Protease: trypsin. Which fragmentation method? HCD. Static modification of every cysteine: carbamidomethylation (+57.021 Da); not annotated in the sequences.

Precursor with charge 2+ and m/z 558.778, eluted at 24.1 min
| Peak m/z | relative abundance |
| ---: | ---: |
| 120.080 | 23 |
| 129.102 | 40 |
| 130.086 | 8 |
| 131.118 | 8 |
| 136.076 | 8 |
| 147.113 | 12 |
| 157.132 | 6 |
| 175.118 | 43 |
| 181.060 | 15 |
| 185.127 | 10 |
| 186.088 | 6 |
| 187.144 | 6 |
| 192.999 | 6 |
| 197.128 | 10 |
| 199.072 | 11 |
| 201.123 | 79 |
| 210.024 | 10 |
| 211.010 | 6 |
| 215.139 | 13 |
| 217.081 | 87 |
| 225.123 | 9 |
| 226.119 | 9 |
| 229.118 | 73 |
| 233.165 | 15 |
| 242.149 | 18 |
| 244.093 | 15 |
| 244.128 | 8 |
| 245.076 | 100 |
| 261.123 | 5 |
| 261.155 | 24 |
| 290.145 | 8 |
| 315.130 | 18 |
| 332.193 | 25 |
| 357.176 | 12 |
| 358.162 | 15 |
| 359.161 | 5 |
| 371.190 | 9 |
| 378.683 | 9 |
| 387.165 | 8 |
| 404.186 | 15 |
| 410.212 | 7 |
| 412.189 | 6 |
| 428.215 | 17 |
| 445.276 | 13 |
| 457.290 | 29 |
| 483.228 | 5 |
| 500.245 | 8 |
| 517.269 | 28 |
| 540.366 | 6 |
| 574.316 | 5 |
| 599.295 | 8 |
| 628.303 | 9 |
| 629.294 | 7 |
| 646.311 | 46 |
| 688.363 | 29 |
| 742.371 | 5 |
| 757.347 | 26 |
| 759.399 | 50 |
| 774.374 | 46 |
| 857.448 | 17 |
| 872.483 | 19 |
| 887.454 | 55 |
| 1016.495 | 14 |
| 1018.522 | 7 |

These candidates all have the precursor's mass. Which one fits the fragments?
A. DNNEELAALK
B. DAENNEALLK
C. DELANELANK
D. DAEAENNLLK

Select C (DELANELANK). Matching the b and y ions to the spectrum gives 1 for A, 1 for B, 10 for C and 1 for D.

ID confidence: confident, 99%
Peaks accounted for: b2 (245.076) | a2 (217.081) | y7 (759.399) | y1-H2O (129.102) | y6 (688.363) | y3 (332.193) | y2 (261.155) | y8 (872.483) | int ANE (315.130) | int ELAN (428.215) | b3 (358.162) | y4 (445.276) | int NEL (357.176) | y1 (147.113) | y1-NH3 (130.086) | y2-NH3 (244.128) | y7-NH3 (742.371) | y5 (574.316)